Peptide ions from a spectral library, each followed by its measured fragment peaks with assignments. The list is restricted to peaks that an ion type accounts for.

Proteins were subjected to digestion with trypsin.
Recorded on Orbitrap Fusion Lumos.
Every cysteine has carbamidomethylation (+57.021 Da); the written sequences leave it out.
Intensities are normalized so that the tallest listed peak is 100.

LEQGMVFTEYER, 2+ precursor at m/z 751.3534
101.071 19 imm. Q
102.054 3 imm. E
104.052 3 imm. M
120.081 6 imm. F
136.075 3 imm. Y
175.119 20 y1
186.087 8 int(QG)
215.138 31 a2
240.097 8 int(EQ-H2O)
243.133 20 b2
258.107 4 int(EQ)
288.138 3 int(GMV)
297.118 4 int(EQG-H2O)
304.161 4 y2
315.128 5 int(EQG)
317.127 10 int(QGM)
467.224 16 y3
596.269 10 y4
697.315 41 y5
826.371 7 y6-H2O
844.380 100 y6
943.451 55 y7
1074.494 29 y8
1131.509 97 y9
1241.554 38 y10-H2O
1259.561 22 y10
Probability correct: 99%

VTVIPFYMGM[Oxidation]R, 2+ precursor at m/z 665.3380
136.075 2 imm. Y
173.128 6 a2
175.118 3 y1
183.112 15 b2-H2O
183.149 5 int(IP-CO)
201.123 12 b2
211.143 6 int(IP)
217.133 5 int(PF-CO)
245.127 3 int(PF)
282.181 62 b3-H2O
300.192 7 b3
310.212 3 int(VIP)
314.207 2 int(TVI)
315.174 1 y3-CH4SO
379.174 1 y3
408.192 4 int(PFY)
411.261 1 int(TVIP)
446.217 1 y4-CH4SO
510.219 2 y4
609.277 4 y5-CH4SO
673.274 8 y5
756.347 4 y6-CH4SO
820.344 5 y6
853.400 100 y7-CH4SO
917.397 62 y7
966.484 9 y8-CH4SO
1030.483 5 y8
1065.552 7 y9-CH4SO
Probability correct: 90%
Other possibilities: VTVIPFYM[Oxidation]GMR - 5%

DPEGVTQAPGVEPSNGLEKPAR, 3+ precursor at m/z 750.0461
102.054 5 imm. E
155.081 8 int(PG)
175.119 4 y1
185.091 7 a2
213.086 8 b2
226.155 4 int(KP)
227.103 4 int(PE)
230.113 9 int(TQ)
254.149 7 int(PGV)
342.129 7 b3
343.208 10 y3
355.198 7 int(EKP)
383.192 20 int(PEGV)
399.150 18 b4
470.227 8 a5
471.303 7 y4
498.220 13 b5
581.260 4 b6-H2O
590.308 4 y11-H2O 2+
600.348 9 y5
717.377 5 y14-NH3 2+
727.322 4 b7
770.450 6 y7
798.361 13 b8
884.493 4 y8
971.519 7 y9
1051.559 13 y10-NH3
1068.577 100 y10
1197.615 12 y11
1450.761 57 y14
1521.803 16 y15
Probability correct: 99%

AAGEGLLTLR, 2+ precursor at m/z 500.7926
102.055 3 imm. E
115.087 38 a2
129.066 3 int(AG)
143.081 29 b2
159.076 7 int(GE-CO)
175.119 11 y1
187.071 17 int(GE)
200.103 16 b3
215.139 2 int(LT)
244.093 8 int(GEG)
258.107 8 int(AGE)
271.176 3 y2-NH3
288.203 6 y2
301.150 5 a4
315.129 2 int(AGEG)
329.144 3 b4
357.175 3 int(GEGL)
372.224 3 y3-NH3
389.250 25 y3
484.324 2 y4-H2O
485.310 2 y4-NH3
615.419 15 y5
654.427 2 y6-H2O
672.439 98 y6
783.471 3 y7-H2O
801.482 18 y7
840.490 13 y8-H2O
858.503 100 y8
911.531 3 y9-H2O
929.540 9 y9
Probability correct: 99%

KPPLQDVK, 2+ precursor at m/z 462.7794
101.070 8 imm. Q
129.102 79 y1-H2O
130.086 18 y1-NH3
147.113 53 y1
208.144 7 b2-H2O
226.155 36 b2
228.169 7 y2-H2O
246.181 47 y2
350.202 7 y6 2+
489.269 8 y4
679.375 24 b6
699.403 74 y6
796.455 100 y7
Probability correct: 99%